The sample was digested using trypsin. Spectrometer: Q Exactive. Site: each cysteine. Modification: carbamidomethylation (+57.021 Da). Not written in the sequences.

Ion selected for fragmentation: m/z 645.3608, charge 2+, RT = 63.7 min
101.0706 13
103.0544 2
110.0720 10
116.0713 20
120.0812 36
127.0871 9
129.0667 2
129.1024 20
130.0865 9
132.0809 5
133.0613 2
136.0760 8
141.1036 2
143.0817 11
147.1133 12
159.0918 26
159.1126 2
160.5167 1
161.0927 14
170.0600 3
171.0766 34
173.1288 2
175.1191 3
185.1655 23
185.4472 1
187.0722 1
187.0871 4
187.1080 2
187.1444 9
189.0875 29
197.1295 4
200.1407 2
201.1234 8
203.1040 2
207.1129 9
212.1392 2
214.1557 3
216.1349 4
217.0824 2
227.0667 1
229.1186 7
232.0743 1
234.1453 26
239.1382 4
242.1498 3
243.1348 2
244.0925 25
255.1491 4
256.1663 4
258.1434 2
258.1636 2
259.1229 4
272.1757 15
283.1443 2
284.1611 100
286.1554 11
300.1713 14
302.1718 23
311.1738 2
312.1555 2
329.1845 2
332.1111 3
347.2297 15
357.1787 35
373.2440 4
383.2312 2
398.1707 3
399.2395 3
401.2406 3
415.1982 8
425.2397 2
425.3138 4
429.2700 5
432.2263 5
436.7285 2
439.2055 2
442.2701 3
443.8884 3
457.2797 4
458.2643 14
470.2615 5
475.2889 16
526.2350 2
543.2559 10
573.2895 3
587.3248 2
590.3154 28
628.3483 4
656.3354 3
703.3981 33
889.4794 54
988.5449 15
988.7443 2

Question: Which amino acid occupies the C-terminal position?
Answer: Lysine, K.

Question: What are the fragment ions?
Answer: 147.1133 = y1 +K; 234.1453 = y2 +S; 347.2297 = y3 +L; 475.2889 = y4 +Q; 590.3154 = y5 +D; 703.3981 = y6 +L; 889.4794 = y7 +W; 988.5449 = y8 +V; 189.0875 = b2 +ST; 302.1718 = b3 +L; 401.2406 = b4 +V; 587.3248 = b5 +W; 129.1024 = y1-H2O; 130.0865 = y1-NH3; 216.1349 = y2-H2O; 457.2797 = y4-H2O; 458.2643 = y4-NH3; 573.2895 = y5-NH3; 436.7285 = y7-NH3++; 171.0766 = b2-H2O; 284.1611 = b3-H2O; 383.2312 = b4-H2O; 161.0927 = a2; 373.2440 = a4; 173.1288 = internal LS-CO; 201.1234 = internal LS; 214.1557 = internal QL-CO; 229.1186 = internal LD; 242.1498 = internal QL; 244.0925 = internal DQ; 272.1757 = internal WL-CO; 286.1554 = internal VW; 300.1713 = internal WL; 311.1738 = internal QLS-H2O; 329.1845 = internal QLS; 357.1787 = internal LDQ; 399.2395 = internal LVW; 415.1982 = internal WLD; 470.2615 = internal LDQL; 543.2559 = internal WLDQ; 101.0706 = immonium Q; 159.0918 = immonium W

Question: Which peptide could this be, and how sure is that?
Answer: STLVWLDQLSK 0.99

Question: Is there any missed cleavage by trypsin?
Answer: No, none.